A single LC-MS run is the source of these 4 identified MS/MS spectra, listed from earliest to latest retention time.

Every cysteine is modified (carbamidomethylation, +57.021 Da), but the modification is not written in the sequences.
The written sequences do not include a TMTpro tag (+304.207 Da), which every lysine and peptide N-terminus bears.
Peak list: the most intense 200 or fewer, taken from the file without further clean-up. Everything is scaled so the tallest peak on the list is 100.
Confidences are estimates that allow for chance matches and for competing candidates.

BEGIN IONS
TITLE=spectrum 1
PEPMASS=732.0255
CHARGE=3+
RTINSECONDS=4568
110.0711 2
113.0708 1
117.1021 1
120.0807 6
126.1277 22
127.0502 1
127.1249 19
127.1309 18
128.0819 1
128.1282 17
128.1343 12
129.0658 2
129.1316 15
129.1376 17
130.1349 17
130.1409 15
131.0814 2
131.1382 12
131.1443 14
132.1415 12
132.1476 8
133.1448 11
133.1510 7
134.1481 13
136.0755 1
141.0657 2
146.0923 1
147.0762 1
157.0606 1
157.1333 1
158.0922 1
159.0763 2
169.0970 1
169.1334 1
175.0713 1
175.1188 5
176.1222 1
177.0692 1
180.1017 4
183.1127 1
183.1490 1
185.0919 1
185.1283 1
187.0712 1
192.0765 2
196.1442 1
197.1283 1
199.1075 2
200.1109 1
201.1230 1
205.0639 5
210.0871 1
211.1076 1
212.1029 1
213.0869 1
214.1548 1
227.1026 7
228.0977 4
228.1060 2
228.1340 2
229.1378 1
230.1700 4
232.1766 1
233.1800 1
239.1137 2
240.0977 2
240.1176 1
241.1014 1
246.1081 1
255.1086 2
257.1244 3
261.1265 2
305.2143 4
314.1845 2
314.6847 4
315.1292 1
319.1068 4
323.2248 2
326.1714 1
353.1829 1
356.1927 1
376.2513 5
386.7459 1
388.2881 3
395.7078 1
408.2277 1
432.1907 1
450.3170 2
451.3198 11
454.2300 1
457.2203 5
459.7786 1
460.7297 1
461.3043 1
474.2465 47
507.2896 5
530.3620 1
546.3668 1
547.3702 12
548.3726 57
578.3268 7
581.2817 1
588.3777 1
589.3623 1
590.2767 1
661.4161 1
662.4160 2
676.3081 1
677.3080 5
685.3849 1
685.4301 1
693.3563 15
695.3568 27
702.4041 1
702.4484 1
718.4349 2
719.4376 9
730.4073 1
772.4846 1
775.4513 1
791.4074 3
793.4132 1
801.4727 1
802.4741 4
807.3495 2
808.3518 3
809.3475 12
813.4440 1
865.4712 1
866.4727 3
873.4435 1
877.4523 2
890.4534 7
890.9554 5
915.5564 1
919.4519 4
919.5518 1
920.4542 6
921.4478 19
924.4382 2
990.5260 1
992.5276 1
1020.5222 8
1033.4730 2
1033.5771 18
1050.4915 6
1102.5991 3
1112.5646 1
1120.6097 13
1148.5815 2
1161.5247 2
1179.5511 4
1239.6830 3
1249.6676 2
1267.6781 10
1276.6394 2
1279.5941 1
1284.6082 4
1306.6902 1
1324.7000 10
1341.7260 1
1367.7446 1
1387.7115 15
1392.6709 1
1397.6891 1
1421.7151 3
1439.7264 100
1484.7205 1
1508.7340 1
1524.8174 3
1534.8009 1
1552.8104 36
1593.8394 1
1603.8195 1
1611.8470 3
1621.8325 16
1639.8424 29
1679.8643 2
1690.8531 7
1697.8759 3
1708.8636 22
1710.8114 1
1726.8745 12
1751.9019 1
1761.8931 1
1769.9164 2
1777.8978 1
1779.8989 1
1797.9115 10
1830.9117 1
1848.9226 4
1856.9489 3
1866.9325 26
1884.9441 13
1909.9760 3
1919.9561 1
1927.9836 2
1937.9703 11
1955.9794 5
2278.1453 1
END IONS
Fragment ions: 175.1188 y1 +R, 474.2465 y4 +PAM, 676.3081 y6 +SD, 807.3495 y7 +M, 376.2513 b1 +A, 507.2896 b2 +M, 578.3268 b3 +A, 693.3563 b4 +D, 919.4519 b6 +PE, 1387.7115 b10, 158.0922 y1-NH3, 457.2203 y4-NH3, 305.2143 cleaved tag, 126.1277 reporter ion, 127.1249 reporter ion, 127.1309 reporter ion, 128.1282 reporter ion, 128.1343 reporter ion, 129.1316 reporter ion, 129.1376 reporter ion, 130.1349 reporter ion, 130.1409 reporter ion, 131.1382 reporter ion, 131.1443 reporter ion, 132.1415 reporter ion, 132.1476 reporter ion, 133.1448 reporter ion, 133.1510 reporter ion, 134.1481 reporter ion, 176.1222 y1 isotope
Putative peptide: AMADPEVQQIMSDPAMR [very likely]
Chemical formula: C85[13C]7H153N23[15N]2O30S3 | Calculated mass: 2193.0553 Da | Share of listed intensity explained: 32% | Protein: Stress-induced-phosphoprotein 1 (Stip1, O35814) | Taxon: Rattus norvegicus | Order not fixed by the main ion series: P5-E6, V7-I10, S12-D13, P14-M16

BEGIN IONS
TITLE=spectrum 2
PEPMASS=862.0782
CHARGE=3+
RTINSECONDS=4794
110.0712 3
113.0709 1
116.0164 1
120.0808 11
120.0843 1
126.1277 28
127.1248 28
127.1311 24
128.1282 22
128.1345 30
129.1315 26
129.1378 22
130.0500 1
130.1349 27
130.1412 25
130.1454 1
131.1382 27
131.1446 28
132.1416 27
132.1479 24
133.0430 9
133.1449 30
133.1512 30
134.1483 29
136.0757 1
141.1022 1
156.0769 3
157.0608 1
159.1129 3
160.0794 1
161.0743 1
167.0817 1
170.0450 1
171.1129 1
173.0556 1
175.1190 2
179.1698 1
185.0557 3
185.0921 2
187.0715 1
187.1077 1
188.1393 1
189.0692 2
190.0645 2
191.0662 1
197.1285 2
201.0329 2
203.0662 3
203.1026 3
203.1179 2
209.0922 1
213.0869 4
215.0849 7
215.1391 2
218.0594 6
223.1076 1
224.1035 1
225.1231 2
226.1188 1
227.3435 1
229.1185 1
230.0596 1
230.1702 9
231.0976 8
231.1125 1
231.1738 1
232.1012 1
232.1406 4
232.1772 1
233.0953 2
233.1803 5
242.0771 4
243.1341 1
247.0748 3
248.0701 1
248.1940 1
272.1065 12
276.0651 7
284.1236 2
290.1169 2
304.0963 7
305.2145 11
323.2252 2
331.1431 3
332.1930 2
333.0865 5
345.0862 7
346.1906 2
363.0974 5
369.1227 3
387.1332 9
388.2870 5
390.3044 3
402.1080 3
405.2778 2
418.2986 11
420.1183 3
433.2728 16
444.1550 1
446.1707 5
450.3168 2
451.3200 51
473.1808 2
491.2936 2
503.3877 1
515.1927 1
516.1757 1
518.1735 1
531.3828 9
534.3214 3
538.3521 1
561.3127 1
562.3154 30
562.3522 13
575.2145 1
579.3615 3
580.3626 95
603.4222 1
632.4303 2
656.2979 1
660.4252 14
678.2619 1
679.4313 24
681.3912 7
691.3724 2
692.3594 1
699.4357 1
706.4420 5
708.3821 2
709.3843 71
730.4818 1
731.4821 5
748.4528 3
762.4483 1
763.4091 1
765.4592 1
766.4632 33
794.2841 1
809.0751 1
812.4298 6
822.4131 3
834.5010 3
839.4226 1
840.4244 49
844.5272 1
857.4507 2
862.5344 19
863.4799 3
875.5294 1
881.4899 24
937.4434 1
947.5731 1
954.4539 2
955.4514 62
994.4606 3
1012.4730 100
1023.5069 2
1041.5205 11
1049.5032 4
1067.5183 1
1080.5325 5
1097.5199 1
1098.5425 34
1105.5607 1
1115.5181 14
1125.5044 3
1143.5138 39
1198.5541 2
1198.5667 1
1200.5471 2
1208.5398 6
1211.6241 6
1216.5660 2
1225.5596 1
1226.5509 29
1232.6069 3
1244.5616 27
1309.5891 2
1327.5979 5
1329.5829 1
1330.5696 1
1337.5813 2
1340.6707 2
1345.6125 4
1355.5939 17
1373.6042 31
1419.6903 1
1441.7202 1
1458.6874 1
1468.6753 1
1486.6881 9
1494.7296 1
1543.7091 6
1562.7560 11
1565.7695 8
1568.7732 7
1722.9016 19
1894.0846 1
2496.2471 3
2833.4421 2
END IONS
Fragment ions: 451.3200 y1 +K, 580.3626 y2 +E, 679.4313 y3 +V, 766.4632 y4 +S, 881.4899 y5 +D, 1041.5205 y6 +C, 1098.5425 y7 +G, 1211.6241 y8 +L, 1340.6707 y9 +E, 1441.7202 y10 +T, 433.2728 b1 +Q, 562.3154 b2 +E, 709.3843 b3 +F, 840.4244 b4 +M, 955.4514 b5 +D, 1012.4730 b6 +G, 1143.5138 b7 +M, 1244.5616 b8 +T, 1373.6042 b9 +E, 1486.6881 b10 +L, 1543.7091 b11 +G, 562.3522 y2-H2O, 748.4528 y4-H2O, 1023.5069 y6-H2O, 1080.5325 y7-H2O, 691.3724 b3-H2O, 692.3594 b3-NH3, 822.4131 b4-H2O, 937.4434 b5-H2O, 994.4606 b6-H2O, 1125.5044 b7-H2O, 1226.5509 b8-H2O, 1355.5939 b9-H2O, 1468.6753 b10-H2O, 405.2778 a1, 534.3214 a2, 681.3912 a3, 812.4298 a4, 1115.5181 a7, 1216.5660 a8, 1345.6125 a9, 1458.6874 a10, 159.1129 internal-SV-CO, 161.0743 internal-GM-CO, 171.1129 internal-LG, 173.0556 internal-DG, 185.0557 internal-DS-H2O, 187.1077 internal-SV, 189.0692 internal-GM, 190.0645 internal-GC-CO, 203.0662 internal-DS, 203.1026 internal-TE-CO, 213.0869 internal-TE-H2O, 215.0849 internal-MT-H2O, 215.1391 internal-EL-CO, 218.0594 internal-GC, 225.1231 internal-EL-H2O, 229.1185 internal-VE, 231.0976 internal-TE, 233.0953 internal-MT, 243.1341 internal-EL, 247.0748 internal-MD, 248.0701 internal-CD-CO, 272.1065 internal-GMT-H2O, 276.0651 internal-CD, 290.1169 internal-GMT, 304.0963 internal-MDG, 331.1431 internal-LGC, 333.0865 internal-GCD, 345.0862 internal-CDS-H2O, 363.0974 internal-CDS, 420.1183 internal-GCDS, 446.1707 internal-LGCD, 120.0808 imm(F), 133.0430 imm(C(cam)), 305.2145 cleaved tag, 126.1277 reporter ion, 127.1248 reporter ion, 127.1311 reporter ion, 128.1282 reporter ion, 128.1345 reporter ion, 129.1315 reporter ion, 129.1378 reporter ion, 130.1349 reporter ion, 130.1412 reporter ion, 130.1454 reporter ion, 131.1382 reporter ion, 131.1446 reporter ion, 132.1416 reporter ion, 132.1479 reporter ion, 133.1449 reporter ion, 133.1512 reporter ion, 134.1483 reporter ion, 232.1012 internal-TE isotope
Putative peptide: QEFMDGMTELGCDSVEK [near certain]
Chemical formula: C96[13C]14H176N22[15N]4O38S3 | Calculated mass: 2583.2152 Da | Share of listed intensity explained: 83% | Order not fixed by the main ion series: none

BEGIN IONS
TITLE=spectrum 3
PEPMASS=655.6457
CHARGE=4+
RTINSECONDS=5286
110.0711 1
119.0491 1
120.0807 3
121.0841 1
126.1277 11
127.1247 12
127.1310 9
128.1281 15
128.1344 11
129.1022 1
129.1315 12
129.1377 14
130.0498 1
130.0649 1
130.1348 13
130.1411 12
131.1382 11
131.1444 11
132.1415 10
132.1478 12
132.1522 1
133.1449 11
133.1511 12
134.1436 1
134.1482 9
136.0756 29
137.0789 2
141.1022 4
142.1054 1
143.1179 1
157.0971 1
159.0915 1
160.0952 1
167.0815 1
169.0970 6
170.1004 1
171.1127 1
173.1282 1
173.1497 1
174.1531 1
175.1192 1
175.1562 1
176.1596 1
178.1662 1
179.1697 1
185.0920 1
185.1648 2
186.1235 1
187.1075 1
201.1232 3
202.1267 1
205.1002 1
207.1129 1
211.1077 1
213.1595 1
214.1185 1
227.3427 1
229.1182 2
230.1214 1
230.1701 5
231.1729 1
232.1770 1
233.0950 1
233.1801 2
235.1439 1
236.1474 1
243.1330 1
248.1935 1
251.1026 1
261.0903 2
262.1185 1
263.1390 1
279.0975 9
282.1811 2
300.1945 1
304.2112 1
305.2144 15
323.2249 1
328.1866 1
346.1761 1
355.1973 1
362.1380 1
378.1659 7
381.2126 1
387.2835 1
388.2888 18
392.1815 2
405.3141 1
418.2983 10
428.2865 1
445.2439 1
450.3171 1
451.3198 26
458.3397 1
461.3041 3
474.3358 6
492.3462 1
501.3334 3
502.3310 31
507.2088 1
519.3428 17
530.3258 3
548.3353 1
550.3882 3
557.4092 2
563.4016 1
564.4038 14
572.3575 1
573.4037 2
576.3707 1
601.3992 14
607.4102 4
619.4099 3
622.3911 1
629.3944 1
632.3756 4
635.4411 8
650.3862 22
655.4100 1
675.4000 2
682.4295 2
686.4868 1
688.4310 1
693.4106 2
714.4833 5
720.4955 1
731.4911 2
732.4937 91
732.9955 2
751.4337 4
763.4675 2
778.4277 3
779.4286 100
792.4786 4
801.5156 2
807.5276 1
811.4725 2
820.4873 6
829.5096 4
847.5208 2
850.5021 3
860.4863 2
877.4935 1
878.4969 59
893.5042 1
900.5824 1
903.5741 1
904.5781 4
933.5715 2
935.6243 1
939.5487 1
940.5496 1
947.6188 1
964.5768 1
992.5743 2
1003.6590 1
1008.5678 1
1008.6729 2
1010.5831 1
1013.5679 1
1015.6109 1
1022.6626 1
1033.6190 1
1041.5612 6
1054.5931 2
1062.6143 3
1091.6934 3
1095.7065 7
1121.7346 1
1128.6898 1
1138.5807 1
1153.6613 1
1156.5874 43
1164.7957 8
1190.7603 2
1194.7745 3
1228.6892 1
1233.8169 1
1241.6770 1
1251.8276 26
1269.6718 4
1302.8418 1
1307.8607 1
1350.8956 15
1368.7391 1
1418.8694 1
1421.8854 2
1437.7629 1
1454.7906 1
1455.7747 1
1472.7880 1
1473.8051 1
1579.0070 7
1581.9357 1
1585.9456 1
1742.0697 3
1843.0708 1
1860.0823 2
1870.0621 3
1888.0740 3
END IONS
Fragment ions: 451.3198 y1 +K, 564.4038 y2 +I, 635.4411 y3 +A, 732.4937 y4 +P, 1164.7957 y5 +K, 1251.8276 y6 +S, 1350.8956 y7 +V, 1579.0070 y9 +DL, 1742.0697 y10 +Y, 418.2983 b1 +I, 519.3428 b2 +T, 650.3862 b3 +M, 779.4286 b4 +E, 878.4969 b5 +V, 1041.5612 b6 +Y, 1156.5874 b7 +D, 1269.6718 b8 +L, 1368.7391 b9 +V, 1455.7747 b10 +S, 1888.0740 b11 +K, 714.4833 y4-H2O, 1233.8169 y6-H2O, 501.3334 b2-H2O, 632.3756 b3-H2O, 860.4863 b5-H2O, 1138.5807 b7-H2O, 1437.7629 b10-H2O, 1870.0621 b11-H2O, 622.3911 a3, 751.4337 a4, 850.5021 a5, 1013.5679 a6, 1241.6770 a8, 1860.0823 a11, 141.1022 internal-PA-CO, 169.0970 internal-PA, 185.1648 internal-LV-CO, 187.1075 internal-VS, 201.1232 internal-EV-CO, 205.1002 internal-TM-CO, 211.1077 internal-EV-H2O, 213.1595 internal-LV, 229.1182 internal-EV, 233.0950 internal-TM, 235.1439 internal-VY-CO, 251.1026 internal-YD-CO, 261.0903 internal-ME, 263.1390 internal-VY, 279.0975 internal-YD, 282.1811 internal-PAI, 328.1866 internal-DLV, 362.1380 internal-TME, 378.1659 internal-VYD, 392.1815 internal-EVY, 507.2088 internal-EVYD, 601.3992 internal-KPA, 619.4099 internal-VSK, 688.4310 internal-SKPA, 136.0756 imm(Y), 305.2144 cleaved tag, 126.1277 reporter ion, 127.1247 reporter ion, 127.1310 reporter ion, 128.1281 reporter ion, 128.1344 reporter ion, 129.1315 reporter ion, 129.1377 reporter ion, 130.1348 reporter ion, 130.1411 reporter ion, 131.1382 reporter ion, 131.1444 reporter ion, 132.1415 reporter ion, 132.1478 reporter ion, 132.1522 reporter ion, 133.1449 reporter ion, 133.1511 reporter ion, 134.1436 reporter ion, 134.1482 reporter ion, 137.0789 imm(Y) isotope, 142.1054 internal-PA-CO isotope, 170.1004 internal-PA isotope, 202.1267 internal-EV-CO isotope, 230.1214 internal-EV isotope, 236.1474 internal-VY-CO isotope
Putative peptide: ITMEVYDLVSKPAIK [near certain]
Chemical formula: C102[13C]21H206N20[15N]6O32S | Calculated mass: 2618.5539 Da | Share of listed intensity explained: 81% | Protein: CD48 antigen (Cd48, P10252) | Taxon: Rattus norvegicus | Order not fixed by the main ion series: none

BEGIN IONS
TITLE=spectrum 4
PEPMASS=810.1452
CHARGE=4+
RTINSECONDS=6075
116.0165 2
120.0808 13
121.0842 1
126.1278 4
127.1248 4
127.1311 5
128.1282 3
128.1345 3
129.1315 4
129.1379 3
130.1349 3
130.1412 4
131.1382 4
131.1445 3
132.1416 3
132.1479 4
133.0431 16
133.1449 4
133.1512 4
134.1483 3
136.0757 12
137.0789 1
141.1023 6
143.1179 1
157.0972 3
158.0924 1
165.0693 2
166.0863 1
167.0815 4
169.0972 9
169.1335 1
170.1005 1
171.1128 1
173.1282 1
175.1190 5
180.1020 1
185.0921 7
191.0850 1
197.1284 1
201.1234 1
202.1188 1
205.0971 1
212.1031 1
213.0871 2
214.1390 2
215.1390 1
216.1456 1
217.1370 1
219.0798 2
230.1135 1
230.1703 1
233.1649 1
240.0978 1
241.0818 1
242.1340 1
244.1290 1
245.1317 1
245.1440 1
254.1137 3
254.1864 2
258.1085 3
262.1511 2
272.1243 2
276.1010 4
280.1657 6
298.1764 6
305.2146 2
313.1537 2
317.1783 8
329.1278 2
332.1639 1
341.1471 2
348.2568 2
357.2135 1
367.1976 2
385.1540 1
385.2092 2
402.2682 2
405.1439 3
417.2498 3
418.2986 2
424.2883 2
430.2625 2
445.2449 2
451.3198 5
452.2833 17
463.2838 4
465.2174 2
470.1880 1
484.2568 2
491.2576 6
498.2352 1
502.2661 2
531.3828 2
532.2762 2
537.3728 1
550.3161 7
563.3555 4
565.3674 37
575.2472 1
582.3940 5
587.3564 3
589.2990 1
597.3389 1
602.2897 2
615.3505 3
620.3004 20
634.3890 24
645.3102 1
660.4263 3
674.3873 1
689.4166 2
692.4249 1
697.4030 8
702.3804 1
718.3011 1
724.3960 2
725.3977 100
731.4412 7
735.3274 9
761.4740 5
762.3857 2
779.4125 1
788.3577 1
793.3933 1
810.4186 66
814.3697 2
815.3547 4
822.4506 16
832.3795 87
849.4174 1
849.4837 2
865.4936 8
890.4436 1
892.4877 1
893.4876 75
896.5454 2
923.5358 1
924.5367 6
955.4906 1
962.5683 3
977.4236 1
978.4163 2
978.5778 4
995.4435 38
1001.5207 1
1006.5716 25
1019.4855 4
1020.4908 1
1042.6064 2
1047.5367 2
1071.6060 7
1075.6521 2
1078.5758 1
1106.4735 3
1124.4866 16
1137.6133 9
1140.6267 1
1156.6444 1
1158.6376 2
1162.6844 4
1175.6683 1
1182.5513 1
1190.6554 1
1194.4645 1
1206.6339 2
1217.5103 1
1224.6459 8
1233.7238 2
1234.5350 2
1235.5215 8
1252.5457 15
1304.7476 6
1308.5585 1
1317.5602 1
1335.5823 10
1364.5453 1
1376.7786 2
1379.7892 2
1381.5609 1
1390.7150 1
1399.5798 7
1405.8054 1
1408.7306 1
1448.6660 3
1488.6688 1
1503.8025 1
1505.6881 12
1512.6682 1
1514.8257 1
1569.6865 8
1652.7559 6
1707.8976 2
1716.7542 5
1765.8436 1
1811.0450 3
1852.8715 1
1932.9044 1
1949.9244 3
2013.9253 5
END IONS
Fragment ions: 175.1190 y1 +R, 262.1511 y2 +S, 491.2576 y4 +QT, 620.3004 y5 +E, 735.3274 y6 +D, 832.3795 y7 +P, 995.4435 y8 +Y, 1124.4866 y9 +E, 1252.5457 y10 +Q, 1399.5798 y11 +M[+15.9949], 1512.6682 y12 +L, 1569.6865 y13 +G, 1716.7542 y14 +F, 2013.9253 y17 +PSL, 452.2833 b1 +F, 565.3674 b2 +L, 725.3977 b3 +C, 822.4506 b4 +P, 893.4876 b5 +A, 1006.5716 b6 +I, 1137.6133 b7 +M, 1224.6459 b8 +S, 1408.7306 b10 +PS, 158.0924 y1-NH3, 602.2897 y5-H2O, 718.3011 y6-NH3, 814.3697 y7-H2O, 815.3547 y7-NH3, 978.4163 y8-NH3, 1106.4735 y9-H2O, 1234.5350 y10-H2O, 1235.5215 y10-NH3, 1335.5823 y11-CH4SO, 1381.5609 y11-H2O, 1448.6660 y12-CH4SO, 1505.6881 y13-CH4SO, 1652.7559 y14-CH4SO, 1765.8436 y15-CH4SO, 1852.8715 y16-CH4SO, 1949.9244 y17-CH4SO, 1206.6339 b8-H2O, 1390.7150 b10-H2O, 1503.8025 b11-H2O, 1707.8976 b13-H2O, 424.2883 a1, 537.3728 a2, 697.4030 a3, 865.4936 a5, 978.5778 a6, 141.1023 internal-PA-CO, 143.1179 internal-GL-CO, 157.0972 internal-SP-CO, 167.0815 internal-SP-H2O, 169.0972 internal-PA, 171.1128 internal-GL, 173.1282 internal-SL-CO, 185.0921 internal-SP, 191.0850 internal-MS-CO, 201.1234 internal-SL, 202.1188 internal-QT-CO, 205.0971 internal-FG, 212.1031 internal-QT-H2O, 213.0871 internal-PD, 217.1370 internal-IM-CO, 219.0798 internal-MS, 230.1135 internal-QT, 240.0978 internal-QE-H2O, 245.1317 internal-IM, 254.1137 internal-SPS-H2O, 258.1085 internal-QE, 272.1243 internal-SPS, 276.1010 internal-M[+15.9949]Q, 280.1657 internal-PSL-H2O, 298.1764 internal-PSL, 329.1278 internal-CPA, 332.1639 internal-IMS, 385.2092 internal-SPSL, 405.1439 internal-M[+15.9949]QE, 445.2449 internal-PSLF, 465.2174 internal-FGLM[+15.9949], 470.1880 internal-PDEQ, 502.2661 internal-PSLFG, 615.3505 internal-PSLFGL, 120.0808 imm(F), 133.0431 imm(C(cam)), 136.0757 imm(Y), 305.2146 cleaved tag, 126.1278 reporter ion, 127.1248 reporter ion, 127.1311 reporter ion, 128.1282 reporter ion, 128.1345 reporter ion, 129.1315 reporter ion, 129.1379 reporter ion, 130.1349 reporter ion, 130.1412 reporter ion, 131.1382 reporter ion, 131.1445 reporter ion, 132.1416 reporter ion, 132.1479 reporter ion, 133.1449 reporter ion, 133.1512 reporter ion, 134.1483 reporter ion, 121.0842 imm(F) isotope, 137.0789 imm(Y) isotope, 170.1005 internal-PA isotope
Putative peptide: FLCPAIMSPSLFGLM[+15.9949]QEYPDEQTSR [near certain]
Chemical formula: C137[13C]7H222N32[15N]2O44S3 | Calculated mass: 3236.5517 Da | Share of listed intensity explained: 74% | Protein: Ras/Rap GTPase-activating protein SynGAP (Syngap1, Q9QUH6) | Taxon: Rattus norvegicus | Order not fixed by the main ion series: P9-S10, Q22-T23

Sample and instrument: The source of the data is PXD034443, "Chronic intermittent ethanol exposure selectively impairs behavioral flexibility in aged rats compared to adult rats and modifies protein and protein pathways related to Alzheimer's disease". Species sampled: Rattus norvegicus. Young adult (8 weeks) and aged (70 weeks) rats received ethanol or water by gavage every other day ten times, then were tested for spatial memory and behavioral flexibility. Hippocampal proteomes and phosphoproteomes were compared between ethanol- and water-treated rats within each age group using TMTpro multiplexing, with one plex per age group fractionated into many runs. Protease: trypsin. The instrument in this experiment was Q Exactive HF.